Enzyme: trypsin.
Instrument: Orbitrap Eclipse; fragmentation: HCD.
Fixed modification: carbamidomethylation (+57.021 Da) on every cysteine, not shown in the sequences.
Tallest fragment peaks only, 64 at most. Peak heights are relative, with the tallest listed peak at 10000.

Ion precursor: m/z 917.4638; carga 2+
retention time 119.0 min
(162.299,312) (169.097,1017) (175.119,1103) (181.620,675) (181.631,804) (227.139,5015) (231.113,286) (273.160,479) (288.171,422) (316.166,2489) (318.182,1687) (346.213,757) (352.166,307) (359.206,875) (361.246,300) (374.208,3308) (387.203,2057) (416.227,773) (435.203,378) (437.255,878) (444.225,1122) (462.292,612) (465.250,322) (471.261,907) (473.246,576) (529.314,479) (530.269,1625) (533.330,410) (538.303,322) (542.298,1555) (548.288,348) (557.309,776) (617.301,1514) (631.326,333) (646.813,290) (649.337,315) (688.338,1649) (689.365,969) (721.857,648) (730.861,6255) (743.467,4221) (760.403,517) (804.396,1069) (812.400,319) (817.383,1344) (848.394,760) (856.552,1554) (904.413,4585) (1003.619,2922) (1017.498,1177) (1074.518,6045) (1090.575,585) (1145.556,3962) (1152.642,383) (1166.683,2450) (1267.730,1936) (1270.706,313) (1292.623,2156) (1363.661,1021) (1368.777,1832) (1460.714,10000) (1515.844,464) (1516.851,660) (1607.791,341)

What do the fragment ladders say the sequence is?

The 2+ precursor at m/z 917.4638 corresponds to a neutral mass of 1832.913 Da.

The y series goes from the C-terminus, and its starting value is water plus a proton (19.018):
y1 175.119: +156.101 = R
y3 359.206: +184.087 = tentatively P + S, order unknown
y4 416.227: +57.021 = G
y5 473.246: +57.019 = G
y6 530.269: +57.023 = G
y7 617.301: +87.032 = S
y8 688.338: +71.037 = A
y9 817.383: +129.045 = E
y10 904.413: +87.030 = S
y11 1017.498: +113.085 = L/I
y12 1074.518: +57.020 = G
y13 1145.556: +71.038 = A
y14 1292.623: +147.067 = F
y15 1363.661: +71.038 = A
y16 1460.714: +97.053 = P
y17 1607.791: +147.077 = F
Step from the final y ion to the whole peptide (MH+): 226.13 = a gap, left open

b series read N-terminus first; origin at a proton (1.007):
b ion 227.139: +226.132 = a gap, left open
b ion 374.208: +147.069 = F
b ion 471.261: +97.053 = P
b ion 542.298: +71.037 = A
b ion 689.365: +147.067 = F
b ion 760.403: +71.038 = A

These steps get as far as <226.132>FPAFAGLSEASGGG<184.087>R, leaving the gaps open. L stands for leucine or isoleucine, which have the same mass.

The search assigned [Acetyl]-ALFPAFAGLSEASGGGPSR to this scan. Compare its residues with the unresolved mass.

226.132: [Acetyl]-AL, 226.132 by calculation
184.087: PS, 184.085 by calculation
The peptide's calculated mass is 1832.906 Da.

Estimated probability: 99%
Assigned peaks: {"169.097": "internal-PA", "175.119": "y1", "227.139": "b2", "316.166": "internal-FPA", "346.213": "a3", "359.206": "y3", "374.208": "b3", "387.203": "internal-PAFA", "416.227": "y4", "444.225": "internal-PAFAG", "471.261": "b4", "473.246": "y5", "530.269": "y6", "542.298": "b5", "557.309": "internal-PAFAGL", "617.301": "y7", "646.813": "y14++", "688.338": "y8", "689.365": "b6", "721.857": "y16-H2O++", "730.861": "y16++", "760.403": "b7", "804.396": "y17++", "817.383": "y9", "904.413": "y10", "1017.498": "y11", "1074.518": "y12", "1145.556": "y13", "1292.623": "y14", "1363.661": "y15", "1460.714": "y16", "1607.791": "y17"}
Likely co-fragmented peptide: LGFFTTYFLPLATTLK, charge 2, m/z 917.02; its peaks: b3 318.182, y3 361.246, y4 462.292, b4 465.250, y5 533.330, y7 743.467, y8 856.552, y9 1003.619, y10 1166.683, y11 1267.730, y12 1368.777, y13 1515.844